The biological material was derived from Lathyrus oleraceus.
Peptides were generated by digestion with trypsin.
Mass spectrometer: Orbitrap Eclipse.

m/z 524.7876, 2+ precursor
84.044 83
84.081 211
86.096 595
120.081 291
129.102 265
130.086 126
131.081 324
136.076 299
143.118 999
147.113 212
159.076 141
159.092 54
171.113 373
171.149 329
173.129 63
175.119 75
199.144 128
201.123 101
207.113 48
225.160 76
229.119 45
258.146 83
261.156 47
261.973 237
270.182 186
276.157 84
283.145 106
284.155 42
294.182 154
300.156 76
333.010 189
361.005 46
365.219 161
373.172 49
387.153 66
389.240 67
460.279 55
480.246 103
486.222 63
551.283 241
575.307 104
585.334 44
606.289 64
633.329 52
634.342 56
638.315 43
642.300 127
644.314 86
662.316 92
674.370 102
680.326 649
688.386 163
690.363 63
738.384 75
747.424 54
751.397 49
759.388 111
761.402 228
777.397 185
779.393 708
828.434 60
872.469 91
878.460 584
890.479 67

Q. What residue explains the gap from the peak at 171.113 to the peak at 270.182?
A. The gap equals 99.069 and corresponds to valine (V), which has a residue mass of 99.068.

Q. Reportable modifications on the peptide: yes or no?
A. Modifications to report: none.

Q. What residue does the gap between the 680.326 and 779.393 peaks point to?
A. Taking the difference yields 99.067, in agreement with valine (V), residue mass 99.068.

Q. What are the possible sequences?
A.
  AVVVEADAFK, high

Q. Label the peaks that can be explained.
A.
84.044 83 immonium E-H2O
84.081 211 immonium K-NH3
86.096 595 unassigned
120.081 291 immonium F
129.102 265 y1-H2O
130.086 126 y1-NH3
131.081 324 unassigned
136.076 299 unassigned
143.118 999 a2
147.113 212 y1
159.076 141 unassigned
159.092 54 unassigned
171.113 373 b2
171.149 329 internal-VV-CO
173.129 63 unassigned
175.119 75 unassigned
199.144 128 internal-VV
201.123 101 internal-VE-CO
207.113 48 unassigned
225.160 76 unassigned
229.119 45 internal-VE
258.146 83 unassigned
261.156 47 unassigned
261.973 237 unassigned
270.182 186 b3
276.157 84 unassigned
283.145 106 unassigned
284.155 42 unassigned
294.182 154 y2
300.156 76 internal-VEA
333.010 189 unassigned
361.005 46 unassigned
365.219 161 y3
373.172 49 unassigned
387.153 66 internal-EADA
389.240 67 unassigned
460.279 55 unassigned
480.246 103 y4
486.222 63 unassigned
551.283 241 y5
575.307 104 unassigned
585.334 44 unassigned
606.289 64 unassigned
633.329 52 unassigned
634.342 56 unassigned
638.315 43 unassigned
642.300 127 unassigned
644.314 86 unassigned
662.316 92 y6-H2O
674.370 102 unassigned
680.326 649 y6
688.386 163 unassigned
690.363 63 unassigned
738.384 75 unassigned
747.424 54 unassigned
751.397 49 unassigned
759.388 111 unassigned
761.402 228 unassigned
777.397 185 unassigned
779.393 708 y7
828.434 60 unassigned
872.469 91 unassigned
878.460 584 y8
890.479 67 unassigned

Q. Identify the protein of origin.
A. Zeta toxin domain-containing protein (KIW84_063677, A0A9D4WAH3, Pisum sativum), residues 241 to 250.

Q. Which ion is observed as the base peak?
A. Peak at m/z 143.118, assigned a2: the first 2 residues (AV), charge 1+, minus CO.